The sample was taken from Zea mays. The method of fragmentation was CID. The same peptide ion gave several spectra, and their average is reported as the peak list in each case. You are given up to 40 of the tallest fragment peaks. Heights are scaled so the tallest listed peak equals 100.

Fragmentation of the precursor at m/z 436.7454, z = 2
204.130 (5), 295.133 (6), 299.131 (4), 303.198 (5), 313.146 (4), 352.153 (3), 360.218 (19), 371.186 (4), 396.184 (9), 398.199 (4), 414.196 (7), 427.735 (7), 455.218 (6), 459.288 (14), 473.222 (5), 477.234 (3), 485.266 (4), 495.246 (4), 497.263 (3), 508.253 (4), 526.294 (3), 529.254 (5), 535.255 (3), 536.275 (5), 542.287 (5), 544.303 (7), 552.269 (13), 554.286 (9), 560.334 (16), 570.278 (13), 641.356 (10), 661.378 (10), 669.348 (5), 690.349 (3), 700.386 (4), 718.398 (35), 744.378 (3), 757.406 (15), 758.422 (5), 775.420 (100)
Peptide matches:
1. PGGTTVGVGK	0.99
Mods: none
Explained intensity: 80%
Backbone bonds with an ion: 8 of 9
Order taken from the database: G9-K10
Labelled peaks: y2 at 204.130 | b4-H2O at 295.133 | y3 at 303.198 | b4 at 313.146 | y4 at 360.218 | b5-H2O at 396.184 | b5 at 414.196 | precursor-H2O²⁺ at 427.735 | y5 at 459.288 | b6-H2O at 495.246 | a7 at 542.287 | b7-H2O at 552.269 | y6 at 560.334 | b7 at 570.278 | a8 at 641.356 | y7 at 661.378 | b8 at 669.348 | y8-H2O at 700.386 | y8 at 718.398 | y9-H2O at 757.406 | y9-H2O iso1 at 758.422 | y9 at 775.420